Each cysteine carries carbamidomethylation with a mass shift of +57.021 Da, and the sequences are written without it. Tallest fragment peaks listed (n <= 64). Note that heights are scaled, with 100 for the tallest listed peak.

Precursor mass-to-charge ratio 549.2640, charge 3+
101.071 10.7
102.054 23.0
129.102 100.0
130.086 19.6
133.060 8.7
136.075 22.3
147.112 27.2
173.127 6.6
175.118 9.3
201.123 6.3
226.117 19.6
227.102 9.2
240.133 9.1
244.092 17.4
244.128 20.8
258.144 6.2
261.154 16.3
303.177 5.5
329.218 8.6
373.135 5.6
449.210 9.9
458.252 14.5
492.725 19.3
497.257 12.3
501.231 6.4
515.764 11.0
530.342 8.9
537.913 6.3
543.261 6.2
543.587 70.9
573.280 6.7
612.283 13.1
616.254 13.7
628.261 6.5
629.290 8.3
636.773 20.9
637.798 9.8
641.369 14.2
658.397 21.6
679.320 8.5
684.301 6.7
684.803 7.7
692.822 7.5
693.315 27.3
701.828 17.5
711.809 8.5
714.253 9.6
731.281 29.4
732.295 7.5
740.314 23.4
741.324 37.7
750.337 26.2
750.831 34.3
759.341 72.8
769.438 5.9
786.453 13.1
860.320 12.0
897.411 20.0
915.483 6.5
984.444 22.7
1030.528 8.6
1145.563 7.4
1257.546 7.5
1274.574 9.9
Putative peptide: KDQEDDEQQRLNK (high, 99%)
Mods: none | Chemical formula: C65H108N22O28 | Mass error: -0.1 ppm | Matched intensity: 74% | Backbone bonds with an ion: 12 of 12 | From protein: Rab GTPase-binding effector protein 1 (RABEP1, Q15276) | Organism: Homo sapiens | Order taken from the database: none
Assigned peaks:
- immonium Q, 101.071
- immonium E, 102.054
- y1-H2O, 129.102
- y1-NH3, 130.086
- y1, 147.112
- b2-H2O, 226.117
- b2-NH3, 227.102
- int. DQ, 244.092
- b2, 244.128
- y2, 261.154
- int. DQE, 373.135
- y7²⁺, 458.252
- b4, 501.231
- y8²⁺, 515.764
- y4, 530.342
- prec-H2O³⁺, 543.261
- prec-NH3³⁺, 543.587
- y9²⁺, 573.280
- b5, 616.254
- b10-NH3²⁺, 628.261
- y10-NH3²⁺, 629.290
- b10²⁺, 636.773
- y10²⁺, 637.798
- y5-NH3, 641.369
- y5, 658.397
- b11-NH3²⁺, 684.803
- y11-H2O²⁺, 692.822
- b11²⁺, 693.315
- y11²⁺, 701.828
- b6-NH3, 714.253
- b6, 731.281
- b12-H2O²⁺, 741.324
- b12²⁺, 750.337
- y12-NH3²⁺, 750.831
- y12²⁺, 759.341
- y6, 786.453
- b7, 860.320
- y8, 1030.528

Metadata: Sample organism: Homo sapiens. Proteins were digested with trypsin. Method used for fragmentation: HCD.